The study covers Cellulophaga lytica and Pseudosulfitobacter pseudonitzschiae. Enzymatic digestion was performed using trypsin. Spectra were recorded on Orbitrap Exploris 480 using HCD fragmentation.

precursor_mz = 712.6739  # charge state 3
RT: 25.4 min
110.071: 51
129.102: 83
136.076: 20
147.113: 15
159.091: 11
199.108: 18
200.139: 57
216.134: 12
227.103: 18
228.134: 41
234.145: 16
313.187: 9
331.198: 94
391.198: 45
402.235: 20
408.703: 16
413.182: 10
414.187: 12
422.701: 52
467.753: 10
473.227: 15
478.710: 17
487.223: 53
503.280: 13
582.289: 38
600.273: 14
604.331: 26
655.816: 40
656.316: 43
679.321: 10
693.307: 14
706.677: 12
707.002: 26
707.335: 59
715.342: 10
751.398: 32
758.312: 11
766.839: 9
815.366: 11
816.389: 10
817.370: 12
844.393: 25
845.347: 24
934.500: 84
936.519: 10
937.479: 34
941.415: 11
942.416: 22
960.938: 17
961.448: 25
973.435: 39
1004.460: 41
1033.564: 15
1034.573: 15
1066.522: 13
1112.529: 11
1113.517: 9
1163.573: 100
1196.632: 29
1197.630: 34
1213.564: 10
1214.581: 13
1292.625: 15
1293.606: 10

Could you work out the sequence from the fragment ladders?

Precursor m/z 712.6739 at 3+ works out to 2135.000 Da neutral mass.

Here is the y series, read from the C-terminus and starting from water plus a proton (19.018):
y1 147.113: +128.095 = K
y2 234.145: +87.032 = S
y3 331.198: +97.053 = P
y4 402.235: +71.037 = A
y5 503.280: +101.045 = T
y6 604.331: +101.051 = T
y7 751.398: +147.067 = F
y8 937.479: +186.081 = W
y9 1066.522: +129.043 = E
y10 1163.573: +97.051 = P
y11 1292.625: +129.052 = E
End of the y ladder to MH+: 843.38 = an open gap

Start at 1.007 (a proton) and follow the b series from the N-terminus:
b2 216.134: +215.127 = a gap (could be K + S, in either order)
b 707.335: +491.201 = an open gap
b 844.393: +137.058 = H
b 973.435: +129.042 = E

From these steps alone: [gap 215.127][gap 491.201]HEPEWFTTAPSK.

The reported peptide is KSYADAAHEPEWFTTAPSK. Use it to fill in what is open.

The gap of 215.127 is KS, calculated 215.127.
The gap of 491.201 is YADAA, calculated 491.202.
Peptide mass: 2134.996 Da (calculated).

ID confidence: 0.99
Interpreted peaks:
110.071  imm. H
129.102  y1-H2O
136.076  imm. Y
147.113  y1
159.091  imm. W
199.108  b2-NH3
216.134  b2
227.103  internal-EP
234.145  y2
313.187  y3-H2O
331.198  y3
402.235  y4
413.182  internal-PEW
414.187  b8-NH3 2+
422.701  b8 2+
478.710  b9-NH3 2+
487.223  b9 2+
503.280  y5
582.289  y10 2+
600.273  b11 2+
604.331  y6
693.307  b12 2+
706.677  precursor-H2O 3+
707.002  precursor-NH3 3+
707.335  b7
715.342  y12 2+
751.398  y7
766.839  b13 2+
817.370  b14 2+
844.393  b8
937.479  y8
960.938  y17 2+
961.448  y17 2+ isotope
973.435  b9
1004.460  y18 2+
1066.522  y9
1163.573  y10
1292.625  y11